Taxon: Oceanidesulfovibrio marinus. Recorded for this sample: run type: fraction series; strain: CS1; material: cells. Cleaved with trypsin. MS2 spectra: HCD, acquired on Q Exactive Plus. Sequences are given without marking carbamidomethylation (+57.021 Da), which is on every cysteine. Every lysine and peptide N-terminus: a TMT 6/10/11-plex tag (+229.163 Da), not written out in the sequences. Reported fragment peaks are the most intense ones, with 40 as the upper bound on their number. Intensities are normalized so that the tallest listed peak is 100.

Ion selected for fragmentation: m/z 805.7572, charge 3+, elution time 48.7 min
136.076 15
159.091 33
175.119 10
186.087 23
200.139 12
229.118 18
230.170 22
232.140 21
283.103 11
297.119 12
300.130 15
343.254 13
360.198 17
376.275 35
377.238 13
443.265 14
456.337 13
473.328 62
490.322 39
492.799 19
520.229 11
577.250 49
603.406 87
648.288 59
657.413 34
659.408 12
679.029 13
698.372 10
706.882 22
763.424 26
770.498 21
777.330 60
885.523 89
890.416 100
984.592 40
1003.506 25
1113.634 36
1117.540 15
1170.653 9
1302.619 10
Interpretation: LLGGSIDVEGQNILEAGCGAGR
Confidence in the match: secure
Formula: C98[13C]4H172N29[15N]O35S
Precursor error: +2.9 ppm
Annotated peaks:
y1 175.119
y2 232.140
y4 360.198
y5 520.229
y6 577.250
y7 648.288
y8 777.330
y9 890.416
y10 1003.506
y11 1117.540
y13 1302.619
b1 343.254
b2 456.337
b5 657.413
b6 770.498
b7 885.523
b8 984.592
b9 1113.634
b10 1170.653
internal GQ 186.087
internal ID 229.118
internal GQN 300.130
tag ion 230.170